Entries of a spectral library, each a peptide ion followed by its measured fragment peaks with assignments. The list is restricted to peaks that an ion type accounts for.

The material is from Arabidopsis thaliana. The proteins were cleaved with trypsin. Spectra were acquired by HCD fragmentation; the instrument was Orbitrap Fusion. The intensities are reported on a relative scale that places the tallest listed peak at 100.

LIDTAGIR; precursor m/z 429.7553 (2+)
'86.096','100' "imm(L/I)"
'143.117','2' "internal GI-CO"
'158.092','5' "y1-NH3+"
'171.113','2' "internal GI"
'175.119','13' "y1+"
'199.071','2' "internal DT-H2O"
'199.180','58' "a2+"
'201.123','2' "internal ID-CO"
'217.082','2' "internal DT"
'227.175','7' "b2+"
'229.119','2' "internal ID"
'271.177','2' "y2-NH3+"
'288.204','1' "y2+"
'328.198','5' "y3-NH3+"
'342.203','2' "b3+"
'345.140','7' "internal DTAG"
'345.224','6' "y3+"
'399.235','3' "y4-NH3+"
'416.262','7' "y4+"
'499.298','1' "y5-H2O+"
'517.308','37' "y5+"
'614.325','8' "y6-H2O+"
'615.310','4' "y6-NH3+"
'632.335','87' "y6+"
'727.410','2' "y7-H2O+"
'745.418','16' "y7+"
How sure: highly likely, 90%
Other contenders: LLDTAGIR (less likely, 5%)

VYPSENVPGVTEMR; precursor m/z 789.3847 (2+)
'136.075','59' "imm(Y)"
'157.096','13' "internal GV"
'167.080','10' "internal PS-H2O"
'175.118','29' "y1+"
'185.091','24' "internal PS"
'235.143','63' "a2+"
'254.149','10' "internal VPG"
'263.140','10' "b2+"
'296.124','37' "internal PSE-H2O"
'306.157','15' "y2+"
'314.134','28' "internal PSE"
'428.177','83' "internal PSEN"
'527.245','91' "internal PSENV"
'536.250','28' "y4+"
'649.805','11' "y12-NH3++"
'658.317','60' "y12++"
'692.337','17' "y6+"
'739.844','14' "y13++"
'772.357','18' "b7-NH3+"
'888.457','49' "y8+"
'1002.499','50' "y9+"
'1131.553','44' "y10+"
'1218.577','64' "y11+"
'1315.629','100' "y12+"
How sure: almost certain, 99%

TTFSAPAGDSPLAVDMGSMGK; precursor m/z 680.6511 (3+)
'120.080','40' "imm(F)"
'129.102','20' "y1-H2O+"
'130.086','26' "y1-NH3+"
'141.102','16' "internal AP-CO"
'147.113','8' "y1+"
'169.097','17' "internal AP"
'175.108','25' "a2+"
'183.149','34' "internal PL-CO"
'185.092','23' "b2-H2O+"
'186.123','9' "y2-H2O+"
'203.102','33' "b2+"
'204.135','30' "y2+"
'211.144','20' "internal PL"
'282.181','13' "internal PLA"
'286.141','9' "internal AVD"
'332.161','22' "b3-H2O+"
'335.175','25' "y3+"
'341.146','57' "internal PAGD"
'419.195','12' "b4-H2O+"
'422.207','18' "y4+"
'428.179','42' "internal PAGDS"
'437.202','8' "b4+"
'479.229','47' "y5+"
'490.230','19' "b5-H2O+"
'508.240','17' "b5+"
'553.275','24' "y11++"
'610.271','62' "y6+"
'725.297','91' "y7+"
'757.863','7' "y16-H2O++"
'766.856','18' "y16++"
'824.366','79' "y8+"
'848.385','8' "b9+"
'895.403','100' "y9+"
'917.403','33' "b10-H2O+"
'935.413','20' "b10+"
'1008.482','31' "y10+"
'1105.543','50' "y11+"
'1145.547','7' "b12+"
'1192.563','9' "y12+"
How sure: almost certain, 99%